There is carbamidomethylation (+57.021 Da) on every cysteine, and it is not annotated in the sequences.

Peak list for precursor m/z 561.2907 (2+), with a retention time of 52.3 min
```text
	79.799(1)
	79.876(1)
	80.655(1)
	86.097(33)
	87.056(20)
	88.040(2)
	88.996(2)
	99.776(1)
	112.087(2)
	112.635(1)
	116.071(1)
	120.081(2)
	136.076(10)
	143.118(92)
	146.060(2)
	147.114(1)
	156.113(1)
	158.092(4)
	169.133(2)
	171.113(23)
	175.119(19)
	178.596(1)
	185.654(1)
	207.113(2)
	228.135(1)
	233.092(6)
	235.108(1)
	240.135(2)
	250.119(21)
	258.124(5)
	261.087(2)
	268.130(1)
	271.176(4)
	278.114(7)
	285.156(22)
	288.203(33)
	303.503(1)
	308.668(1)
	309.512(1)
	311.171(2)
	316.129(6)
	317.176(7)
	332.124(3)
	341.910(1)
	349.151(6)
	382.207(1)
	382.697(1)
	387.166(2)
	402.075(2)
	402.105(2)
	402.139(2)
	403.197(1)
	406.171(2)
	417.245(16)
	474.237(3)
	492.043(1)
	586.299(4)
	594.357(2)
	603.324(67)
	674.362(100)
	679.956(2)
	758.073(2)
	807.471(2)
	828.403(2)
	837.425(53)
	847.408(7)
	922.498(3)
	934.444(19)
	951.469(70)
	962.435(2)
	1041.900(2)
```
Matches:
  GINYAWELR, probability 0.99
Calculated monoisotopic mass: 1120.5665 Da
Explained intensity: 88%
Backbone bonds with an ion: 7 of 8
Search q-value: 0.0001
Observed mass: 1120.567 Da
Residues whose order the peaks leave open: G1-I2
Annotated peaks: 175.12 is y1 +R, 288.20 is y2 +L, 417.25 is y3 +E, 603.32 is y4 +W, 674.36 is y5 +A, 837.43 is y6 +Y, 951.47 is y7 +N, 171.11 is b2 +GI, 285.16 is b3 +N, 158.09 is y1-NH3, 271.18 is y2-NH3, 586.30 is y4-NH3, 934.44 is y7-NH3, 268.13 is b3-NH3, 143.12 is a2, 207.11 is internal-YA-CO, 228.14 is internal-IN, 235.11 is internal-YA, 250.12 is internal-NY-CO, 258.12 is internal-AW, 278.11 is internal-NY, 316.13 is internal-WE, 349.15 is internal-NYA, 387.17 is internal-AWE, 86.10 is L/I immonium, 87.06 is N immonium, 112.09 is R-NH3 immonium, 136.08 is Y immonium

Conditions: Sample from Schistosoma mansoni. Sample conditions: material: esophageal fragment; time: adult, 45 days after mouse infection. The digestion used trypsin.